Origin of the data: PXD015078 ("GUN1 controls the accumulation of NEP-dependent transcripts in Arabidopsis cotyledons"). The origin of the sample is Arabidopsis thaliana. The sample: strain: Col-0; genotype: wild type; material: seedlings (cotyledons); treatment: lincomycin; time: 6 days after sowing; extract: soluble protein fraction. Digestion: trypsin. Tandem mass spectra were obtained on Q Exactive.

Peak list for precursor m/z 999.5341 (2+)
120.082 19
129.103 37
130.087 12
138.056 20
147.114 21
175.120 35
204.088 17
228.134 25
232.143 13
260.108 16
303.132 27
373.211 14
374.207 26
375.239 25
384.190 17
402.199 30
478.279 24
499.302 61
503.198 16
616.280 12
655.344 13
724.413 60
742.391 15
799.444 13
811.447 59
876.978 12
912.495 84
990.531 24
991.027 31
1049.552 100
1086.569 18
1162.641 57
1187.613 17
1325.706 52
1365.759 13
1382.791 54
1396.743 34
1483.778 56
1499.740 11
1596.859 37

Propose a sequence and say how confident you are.
1. SSAGVLSAYLHTSPQPGLGR | 90%

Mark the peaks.
mz,ion
1049.552,y10
912.495,y9
499.302,y5
724.413,y7
811.447,y8
1162.641,y11
1483.778,y14
1325.706,y12
1596.859,y15
175.120,y1
1396.743,y13
991.027,prec-18(2+) isotope
402.199,b5
303.132,b4
374.207,a5
228.134,AGV internal
990.531,prec-18(2+)
1086.569,b11
384.190,b5-18
1187.613,b12
742.391,y14(2+)
655.344,b8-18
232.143,y2
876.978,y17(2+)

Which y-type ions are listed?
y1, y2, y5, y7, y8, y9, y10, y11, y12, y13, y14, y15 and y17.